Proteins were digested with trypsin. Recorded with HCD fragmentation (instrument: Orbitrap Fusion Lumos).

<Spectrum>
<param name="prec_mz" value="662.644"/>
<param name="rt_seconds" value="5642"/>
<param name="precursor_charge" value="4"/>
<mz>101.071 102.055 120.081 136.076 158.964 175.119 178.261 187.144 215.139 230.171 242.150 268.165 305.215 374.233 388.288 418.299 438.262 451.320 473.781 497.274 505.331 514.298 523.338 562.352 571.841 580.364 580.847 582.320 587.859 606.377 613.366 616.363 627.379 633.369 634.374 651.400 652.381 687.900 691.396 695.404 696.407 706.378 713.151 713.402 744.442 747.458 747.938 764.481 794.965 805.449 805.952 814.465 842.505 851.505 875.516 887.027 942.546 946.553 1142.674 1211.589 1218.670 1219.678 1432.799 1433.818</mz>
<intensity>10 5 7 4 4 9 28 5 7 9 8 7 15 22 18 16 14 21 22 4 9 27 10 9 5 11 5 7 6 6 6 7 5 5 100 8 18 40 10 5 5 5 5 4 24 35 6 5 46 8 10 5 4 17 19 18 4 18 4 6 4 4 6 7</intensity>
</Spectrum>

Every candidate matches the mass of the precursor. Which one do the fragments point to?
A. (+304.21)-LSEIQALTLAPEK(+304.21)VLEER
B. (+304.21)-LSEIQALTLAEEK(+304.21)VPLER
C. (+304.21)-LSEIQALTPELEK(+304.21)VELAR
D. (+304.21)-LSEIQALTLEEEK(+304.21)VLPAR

B ((+304.21)-LSEIQALTLAEEK(+304.21)VPLER).

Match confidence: 0.99
Assignments: 101.07 immonium Q; 102.06 immonium E; 175.12 y1; 187.14 internal-LT-CO; 215.14 internal-LT; 242.15 internal-IQ; 305.22 intact tag; 418.30 b1; 497.27 y4-NH3; 505.33 b2; 514.30 y4; 523.34 y6^2; 562.35 internal-EK(+304.21); 587.86 y7^2; 606.38 a3; 613.37 y5; 616.36 b3-H2O; 634.37 b3; 652.38 y8^2; 687.90 y9^2; 691.40 internal-EEK(+304.21); 744.44 y10^2; 747.46 b4; 794.97 y11^2; 842.51 y12-H2O^2; 851.51 y12^2; 875.52 b5; 887.03 y13^2; 942.55 y14-NH3^2; 946.55 b6; 1142.67 b8-H2O